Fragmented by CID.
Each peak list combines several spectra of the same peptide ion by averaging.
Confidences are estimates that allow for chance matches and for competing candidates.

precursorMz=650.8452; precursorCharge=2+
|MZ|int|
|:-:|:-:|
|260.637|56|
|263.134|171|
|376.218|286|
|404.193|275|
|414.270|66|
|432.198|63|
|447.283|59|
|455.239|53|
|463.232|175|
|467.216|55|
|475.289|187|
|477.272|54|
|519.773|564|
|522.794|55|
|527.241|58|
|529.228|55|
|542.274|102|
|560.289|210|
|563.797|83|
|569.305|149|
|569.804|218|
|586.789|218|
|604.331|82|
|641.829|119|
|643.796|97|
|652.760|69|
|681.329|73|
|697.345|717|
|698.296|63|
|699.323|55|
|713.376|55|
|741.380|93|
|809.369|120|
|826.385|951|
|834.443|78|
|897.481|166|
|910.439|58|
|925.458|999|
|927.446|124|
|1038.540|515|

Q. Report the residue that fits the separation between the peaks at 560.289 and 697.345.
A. The match is histidine (H): gap 137.056, residue mass 137.059.

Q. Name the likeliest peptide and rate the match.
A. YVIVEHRPC[Carbamidomethyl]K - 0.99

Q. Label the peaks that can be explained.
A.
b2	263.13
b3	376.22
y3	404.19
a4	447.28
y7(2+)	463.23
b4	475.29
y8(2+)	519.77
y4-H2O	542.27
y4	560.29
y9(2+)	569.31
b5	604.33
prec-H2O(2+)	641.83
y5	697.35
b6	741.38
y6-NH3	809.37
y6	826.39
b7	897.48
y7	925.46
y8	1038.54

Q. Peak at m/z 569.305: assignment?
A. m/z 569.305 represents y9(2+), namely the last 9 residues (VIVEHRPCK), charge 2+.

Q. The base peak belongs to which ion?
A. m/z 925.458 is identified as y7, representing the last 7 residues (VEHRPCK), charge 1+.